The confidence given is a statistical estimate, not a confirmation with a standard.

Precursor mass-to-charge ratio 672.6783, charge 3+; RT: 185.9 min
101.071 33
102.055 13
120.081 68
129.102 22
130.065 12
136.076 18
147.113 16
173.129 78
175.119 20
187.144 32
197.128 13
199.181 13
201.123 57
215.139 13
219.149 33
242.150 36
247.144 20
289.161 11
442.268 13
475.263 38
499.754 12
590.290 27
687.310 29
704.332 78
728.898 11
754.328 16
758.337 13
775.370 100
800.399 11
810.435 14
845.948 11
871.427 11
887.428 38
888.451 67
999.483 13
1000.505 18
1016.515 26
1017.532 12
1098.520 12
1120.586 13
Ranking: {"TVLQIDC[Carbamidomethyl]GLQLANDSVNR": "99%"}
Formula: C83H142N26O30S; Matched intensity: 66%; Source protein: Sperm-associated antigen 1 (SPAG1, Q07617); Location: 546-563; Taxon: Homo sapiens; Residues the ladder does not order: T1-V2, L3-Q4, I5-G8, S15-V16
Annotated peaks:
101.071 33 immonium Q
102.055 13 unassigned
120.081 68 unassigned
129.102 22 unassigned
130.065 12 unassigned
136.076 18 unassigned
147.113 16 unassigned
173.129 78 a2
175.119 20 y1
187.144 32 unassigned
197.128 13 unassigned
199.181 13 unassigned
201.123 57 b2
215.139 13 unassigned
219.149 33 unassigned
242.150 36 int LQ
247.144 20 unassigned
289.161 11 y2
442.268 13 b4
475.263 38 y4
499.754 12 y9-H2O²⁺
590.290 27 y5
687.310 29 y6-NH3
704.332 78 y6
728.898 11 unassigned
754.328 16 unassigned
758.337 13 y7-NH3
775.370 100 y7
800.399 11 unassigned
810.435 14 unassigned
845.948 11 unassigned
871.427 11 y8-NH3
887.428 38 b8
888.451 67 y8
999.483 13 y9-NH3
1000.505 18 b9
1016.515 26 y9
1017.532 12 unassigned
1098.520 12 unassigned
1120.586 13 unassigned

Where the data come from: Origin (species): Homo sapiens. The protease used was trypsin. MS/MS fragmentation: HCD.